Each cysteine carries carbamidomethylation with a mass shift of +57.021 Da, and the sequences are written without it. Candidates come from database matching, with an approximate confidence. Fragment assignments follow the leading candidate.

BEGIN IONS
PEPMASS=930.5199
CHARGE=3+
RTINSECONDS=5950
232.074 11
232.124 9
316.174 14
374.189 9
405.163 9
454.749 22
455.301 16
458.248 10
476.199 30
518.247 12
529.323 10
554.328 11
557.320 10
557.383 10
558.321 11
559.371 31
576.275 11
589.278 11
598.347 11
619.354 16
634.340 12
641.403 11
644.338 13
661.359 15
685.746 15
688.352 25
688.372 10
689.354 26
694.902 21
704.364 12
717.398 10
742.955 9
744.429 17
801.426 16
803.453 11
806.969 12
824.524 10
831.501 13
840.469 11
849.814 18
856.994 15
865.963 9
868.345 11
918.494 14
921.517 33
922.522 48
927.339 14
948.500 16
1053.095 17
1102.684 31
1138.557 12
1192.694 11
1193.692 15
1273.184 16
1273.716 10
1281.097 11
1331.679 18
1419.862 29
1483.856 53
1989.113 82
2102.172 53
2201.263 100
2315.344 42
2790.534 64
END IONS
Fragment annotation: 1483.856 [y14], 856.994 [y16++], 921.517 [y17++], 1989.113 [y18], 2102.172 [y19], 2201.263 [y20], 316.174 [b3], 476.199 [b4], 589.278 [b5], 688.352 [b6], 801.426 [b7], 948.500 [b8]
Sequences that fit:
* MLACIVLFETKPPM[Oxidation]GLVTTLANILK (probable)
Mods: oxidation on M14
Calculated mass: 2788.5305 Da
Error: +2.6 ppm
Protein: Vitellogenin (LOC115192166, A0A674F724)
Residues: 548-572
Measured neutral mass: 2788.538 Da

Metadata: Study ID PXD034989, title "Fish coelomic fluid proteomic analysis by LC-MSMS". Whole fluids stacked on NuPAGE gel and in-gel trypsin digested; HPLC fractions digested in solution. nanoLC on Aurora C18 column with 120 min (fluids) or 40 min (fractions) gradient, timsTOF Pro PASEF DDA. The protein sample was treated with trypsin for digestion. MS used: timsTOF Pro.